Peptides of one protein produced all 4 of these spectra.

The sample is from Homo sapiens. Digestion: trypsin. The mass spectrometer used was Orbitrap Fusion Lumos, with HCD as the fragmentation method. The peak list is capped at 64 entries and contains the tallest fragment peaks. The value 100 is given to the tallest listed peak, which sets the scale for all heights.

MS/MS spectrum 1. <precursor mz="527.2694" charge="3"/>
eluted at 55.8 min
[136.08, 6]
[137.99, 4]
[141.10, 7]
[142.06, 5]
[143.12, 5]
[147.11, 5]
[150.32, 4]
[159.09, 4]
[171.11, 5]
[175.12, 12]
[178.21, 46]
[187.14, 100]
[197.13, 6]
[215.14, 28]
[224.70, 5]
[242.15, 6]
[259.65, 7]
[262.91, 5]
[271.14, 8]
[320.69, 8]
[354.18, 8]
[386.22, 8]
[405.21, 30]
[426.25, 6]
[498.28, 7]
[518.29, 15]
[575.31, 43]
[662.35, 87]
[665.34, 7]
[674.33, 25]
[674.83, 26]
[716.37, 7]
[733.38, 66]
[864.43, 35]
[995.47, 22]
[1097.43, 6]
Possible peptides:
1) TLQK(gg)MMASGLTER - 99%
Ion assignments:
- y1, 175.12
- y3, 405.21
- y4, 518.29
- y4^2, 259.65
- y5, 575.31
- y6, 662.35
- y7, 733.38
- y8, 864.43
- y9, 995.47
- b2, 215.14
- b5, 716.37
- y11-H2O^2, 674.33
- y11-NH3^2, 674.83
- b2-H2O, 197.13
- a2, 187.14
- internal-GL-CO, 143.12
- internal-GL, 171.11

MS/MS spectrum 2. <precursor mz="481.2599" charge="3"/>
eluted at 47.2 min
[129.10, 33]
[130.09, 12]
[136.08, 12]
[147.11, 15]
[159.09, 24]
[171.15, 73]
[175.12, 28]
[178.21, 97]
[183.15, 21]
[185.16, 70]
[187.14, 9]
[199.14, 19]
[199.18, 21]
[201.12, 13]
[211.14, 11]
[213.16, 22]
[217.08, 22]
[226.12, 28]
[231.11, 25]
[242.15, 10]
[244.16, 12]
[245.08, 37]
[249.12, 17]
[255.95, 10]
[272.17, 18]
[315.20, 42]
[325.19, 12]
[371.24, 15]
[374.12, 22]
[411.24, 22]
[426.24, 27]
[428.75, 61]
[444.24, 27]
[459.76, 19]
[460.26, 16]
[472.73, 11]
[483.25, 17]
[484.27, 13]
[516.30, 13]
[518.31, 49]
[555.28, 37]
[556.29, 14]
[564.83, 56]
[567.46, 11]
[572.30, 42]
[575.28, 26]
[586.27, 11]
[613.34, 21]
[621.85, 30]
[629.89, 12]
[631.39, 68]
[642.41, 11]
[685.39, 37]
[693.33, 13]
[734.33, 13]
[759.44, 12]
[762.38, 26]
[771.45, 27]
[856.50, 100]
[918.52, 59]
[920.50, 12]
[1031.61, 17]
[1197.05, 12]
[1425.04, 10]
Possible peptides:
1) LVDEEPQLTK(gg)R - 99%
Ion assignments:
- y1, 175.12
- y3, 518.31
- y4, 631.39
- y5, 759.44
- y6, 856.50
- y6^2, 428.75
- b2, 213.16
- b5, 586.27
- y7-H2O^2, 484.27
- a2, 185.16
- internal-DEE, 374.12
Probable co-eluting peptide: EFIQEPAK, charge 2, m/z 481.25; its peaks: y1 147.11, y3 315.20, y4 444.24, y5 572.30, y6 685.39

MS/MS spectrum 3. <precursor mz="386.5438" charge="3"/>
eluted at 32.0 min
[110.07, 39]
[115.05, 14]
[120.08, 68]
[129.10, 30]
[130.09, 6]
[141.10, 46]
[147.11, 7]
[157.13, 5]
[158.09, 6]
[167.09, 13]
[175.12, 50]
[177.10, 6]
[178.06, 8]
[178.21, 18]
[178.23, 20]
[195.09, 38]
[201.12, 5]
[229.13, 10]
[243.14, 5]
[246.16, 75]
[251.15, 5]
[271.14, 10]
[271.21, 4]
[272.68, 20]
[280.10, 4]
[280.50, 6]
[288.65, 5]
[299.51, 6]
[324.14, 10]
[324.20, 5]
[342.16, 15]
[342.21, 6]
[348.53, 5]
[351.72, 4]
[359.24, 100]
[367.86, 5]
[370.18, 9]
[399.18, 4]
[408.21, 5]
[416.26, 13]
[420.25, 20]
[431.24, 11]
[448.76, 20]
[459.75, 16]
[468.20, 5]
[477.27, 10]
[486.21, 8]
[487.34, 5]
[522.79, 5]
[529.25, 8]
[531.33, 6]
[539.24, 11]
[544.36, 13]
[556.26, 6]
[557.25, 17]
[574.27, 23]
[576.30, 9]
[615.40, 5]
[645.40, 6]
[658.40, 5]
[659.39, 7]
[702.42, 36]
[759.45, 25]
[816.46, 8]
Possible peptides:
1) FGHGSAK(gg)LAR - 99%
Ion assignments:
- y1, 175.12
- y2, 246.16
- y3, 359.24
- y6, 759.45
- y7, 816.46
- y8^2, 477.27
- b3, 342.16
- b4, 399.18
- b5, 486.21
- b6, 557.25
- y1-NH3, 158.09
- y2-NH3, 229.13
- y3-NH3, 342.21
- b3-H2O, 324.14
- b5-H2O, 468.20
- b6-H2O, 539.24
- a2, 177.10
- a6, 529.25
- internal-GH-CO, 167.09
- internal-GH, 195.09
- imm H, 110.07
- imm F, 120.08

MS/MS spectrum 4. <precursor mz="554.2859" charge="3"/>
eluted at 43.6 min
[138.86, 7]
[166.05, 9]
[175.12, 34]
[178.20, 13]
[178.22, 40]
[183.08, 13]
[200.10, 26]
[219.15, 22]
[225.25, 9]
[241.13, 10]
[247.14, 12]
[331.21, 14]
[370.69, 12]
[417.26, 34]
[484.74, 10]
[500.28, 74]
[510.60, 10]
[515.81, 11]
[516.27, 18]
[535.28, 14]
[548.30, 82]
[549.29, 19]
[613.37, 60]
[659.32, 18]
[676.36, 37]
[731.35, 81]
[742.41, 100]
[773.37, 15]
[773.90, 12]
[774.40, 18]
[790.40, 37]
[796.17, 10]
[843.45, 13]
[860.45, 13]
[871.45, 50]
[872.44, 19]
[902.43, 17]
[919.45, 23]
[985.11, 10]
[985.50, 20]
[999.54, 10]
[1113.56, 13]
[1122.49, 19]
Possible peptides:
1) TRLELEENQMK(gg)R - 99%
Ion assignments:
- y1, 175.12
- y2, 417.26
- y3, 548.30
- y4, 676.36
- y5, 790.40
- y6, 919.45
- b4, 500.28
- b5, 613.37
- b6, 742.41
- b7, 871.45
- b8, 985.50
- b9, 1113.56
- y4-NH3, 659.32
- y5-NH3, 773.37
- y6-NH3, 902.43
- b2-NH3, 241.13
- b8-NH3^2, 484.74

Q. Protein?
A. ATP-binding cassette sub-family F member 2 (ABCF2, Q9UG63).

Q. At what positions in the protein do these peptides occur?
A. TRLELEENQMKR (316-327), FGHGSAKLAR (345-354), TLQKMMASGLTER (362-374), LVDEEPQLTKR (609-619).

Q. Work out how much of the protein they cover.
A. The peptides include 46 of the 623 residues of the protein (7%).